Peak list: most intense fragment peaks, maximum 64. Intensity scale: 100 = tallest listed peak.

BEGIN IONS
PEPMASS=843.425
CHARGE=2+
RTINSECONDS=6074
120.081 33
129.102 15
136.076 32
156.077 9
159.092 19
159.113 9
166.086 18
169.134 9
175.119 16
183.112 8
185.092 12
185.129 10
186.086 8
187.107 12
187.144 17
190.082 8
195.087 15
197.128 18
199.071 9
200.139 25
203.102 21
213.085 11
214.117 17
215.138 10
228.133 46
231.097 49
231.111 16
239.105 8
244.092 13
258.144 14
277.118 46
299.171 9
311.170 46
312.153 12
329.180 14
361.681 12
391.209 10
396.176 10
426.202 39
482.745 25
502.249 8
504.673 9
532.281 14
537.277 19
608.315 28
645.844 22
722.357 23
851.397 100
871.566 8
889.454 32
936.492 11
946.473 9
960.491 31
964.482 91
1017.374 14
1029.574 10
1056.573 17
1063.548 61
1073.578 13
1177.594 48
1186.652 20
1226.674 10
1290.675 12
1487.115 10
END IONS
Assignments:
166.09 y1
396.18 y3
195.09 b2
537.28 b5
608.32 b6
722.36 b7
361.68 b7^2
851.40 b8
426.20 b8^2
964.48 b9
482.75 b9^2
1063.55 b10
532.28 b10^2
1177.59 b11
1290.68 b12
645.84 b12^2
277.12 y2-18
391.21 b4-18
946.47 b9-18
936.49 a9
186.09 int(AN)
187.14 int(IT-28)
197.13 int(IT-18)
200.14 int(NL-28)
203.10 int(TE-28)
213.09 int(TE-18)
214.12 int(VN)
215.14 int(IT)
228.13 int(NL)
231.10 int(TE)
244.09 int(NE)
311.17 int(NLT-18)
329.18 int(NLT)
120.08 immonium F
Peptide: HGITQANELVNLTEF
ID confidence: very strong, 99%
PTMs: none; Elemental formula: C74H116N20O25; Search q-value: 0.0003; Organism: Homo sapiens; Measured neutral mass: 1684.835 Da; Peptide ends: one end was not made by the enzyme; Residues the ladder does not order: H1-G2, I3-Q5, T13-E14

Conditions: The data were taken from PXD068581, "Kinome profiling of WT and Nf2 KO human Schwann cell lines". The sample comes from Homo sapiens. Experimental condition: strain: hTERT ipn02.3 2lambda Schwann cell line; material: cultured Schwann cells; genotype: NF2 knockout; clone: NF2 knockout clone 3; medium: DMEM with 10% fetal bovine serum; extract: multiplexed kinase inhibitor bead (MIB) enrichment. Protease: trypsin. Instrument and fragmentation method: Q Exactive HF, HCD.